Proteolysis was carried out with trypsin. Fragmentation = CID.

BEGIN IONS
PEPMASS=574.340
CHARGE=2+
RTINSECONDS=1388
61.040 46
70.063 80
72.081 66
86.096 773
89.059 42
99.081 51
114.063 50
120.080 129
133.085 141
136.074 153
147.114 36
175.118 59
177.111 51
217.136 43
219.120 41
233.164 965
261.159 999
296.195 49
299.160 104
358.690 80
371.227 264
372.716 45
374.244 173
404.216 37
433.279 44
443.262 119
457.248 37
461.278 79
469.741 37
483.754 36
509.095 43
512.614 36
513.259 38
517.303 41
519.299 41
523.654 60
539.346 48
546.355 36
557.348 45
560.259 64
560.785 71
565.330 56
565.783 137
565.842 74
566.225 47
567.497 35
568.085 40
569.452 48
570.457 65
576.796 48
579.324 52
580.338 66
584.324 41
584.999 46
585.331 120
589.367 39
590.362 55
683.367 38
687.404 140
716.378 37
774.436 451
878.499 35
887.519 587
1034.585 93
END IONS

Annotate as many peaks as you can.
147.114 = y1, 404.216 = y3, 517.303 = y4, 687.404 = y6, 774.436 = y7, 887.519 = y8, 1034.585 = y9, 261.159 = b2, 374.244 = b3, 461.278 = b4, 443.262 = b4-H2O, 233.164 = a2, 433.279 = a4, 565.330 = prec-H2O++, 371.227 = internal LSLG, 86.096 = L/I immonium, 120.080 = F immonium

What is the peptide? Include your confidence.
LFLSLGLQEK
Estimated probability: 0.99

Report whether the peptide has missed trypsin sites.
No site was missed.

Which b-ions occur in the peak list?
b2, b3 and b4.

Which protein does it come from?
Transmembrane and coiled-coil domains 2 (TMCO2, A0A3Q2IA66), residues 118 to 127.

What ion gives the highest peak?
What appears at m/z 261.159 is b2, namely the first 2 residues (LF), charge 1+.